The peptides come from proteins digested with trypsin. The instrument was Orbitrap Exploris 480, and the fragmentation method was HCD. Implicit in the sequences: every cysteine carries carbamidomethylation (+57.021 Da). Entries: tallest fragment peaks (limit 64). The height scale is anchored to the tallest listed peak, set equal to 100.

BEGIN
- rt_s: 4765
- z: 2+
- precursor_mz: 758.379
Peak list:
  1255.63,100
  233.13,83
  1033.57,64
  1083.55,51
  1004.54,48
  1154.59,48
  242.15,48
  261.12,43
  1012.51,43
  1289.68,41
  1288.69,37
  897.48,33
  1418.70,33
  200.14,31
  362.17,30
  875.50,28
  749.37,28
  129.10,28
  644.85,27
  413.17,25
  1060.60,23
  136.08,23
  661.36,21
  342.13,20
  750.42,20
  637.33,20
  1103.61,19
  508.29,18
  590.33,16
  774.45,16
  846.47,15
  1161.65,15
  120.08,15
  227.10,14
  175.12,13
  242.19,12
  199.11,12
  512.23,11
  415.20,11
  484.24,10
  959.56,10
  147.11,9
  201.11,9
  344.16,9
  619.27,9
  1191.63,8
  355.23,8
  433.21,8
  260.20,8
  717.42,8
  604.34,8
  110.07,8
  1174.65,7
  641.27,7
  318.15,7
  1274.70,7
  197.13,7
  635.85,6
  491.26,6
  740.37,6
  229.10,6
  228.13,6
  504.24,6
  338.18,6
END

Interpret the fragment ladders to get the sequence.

A neutral mass of 1514.743 Da follows from the precursor at m/z 758.379 with charge 2+.

From the C-terminus, the y series, with water plus one proton (19.018) as its origin:
y1 175.12: +156.10 = R
y2 338.18: +163.06 = Y
y4 508.29: +170.11 = a gap that fits A + V, or G + L/I (order open)
y5 637.33: +129.04 = E
y6 750.42: +113.09 = L/I
y7 897.48: +147.06 = F
y8 1012.51: +115.03 = D
y9 1083.55: +71.04 = A
y10 1154.59: +71.04 = A
y11 1255.63: +101.04 = T
y12 1418.70: +163.07 = Y
From the last y ion up to MH+: 97.05 = P

Here is the b series, read from the N-terminus and starting from a proton (1.007):
b2 261.12: +260.11 = a gap that fits L/I + M(+15.99), or P + Y (order open)
b3 362.17: +101.05 = T
b4 433.21: +71.04 = A
b5 504.24: +71.03 = A
b6 619.27: +115.03 = D

Together the steps give PYTAADFLE[170.11]YR, with each open stretch written as its mass. Mass does not tell L from I, so L stands for either.

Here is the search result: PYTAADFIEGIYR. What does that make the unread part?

- GI: calculated 170.106, observed 170.11
Whole peptide: calculated 1514.741 Da, measured 1514.743.

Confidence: 99%
Peak labels: immonium F 120.08, immonium Y 136.08, y1 175.12, a2 233.13, b2 261.12, y2 338.18, b3-H2O 344.16, b3 362.17, b4-H2O 415.20, b4 433.21, b5 504.24, y4 508.29, b6 619.27, y5 637.33, precursor-H2O 2+ 749.37, y6 750.42, y7 897.48, y8 1012.51, y9 1083.55, y10 1154.59, y11 1255.63, y12 1418.70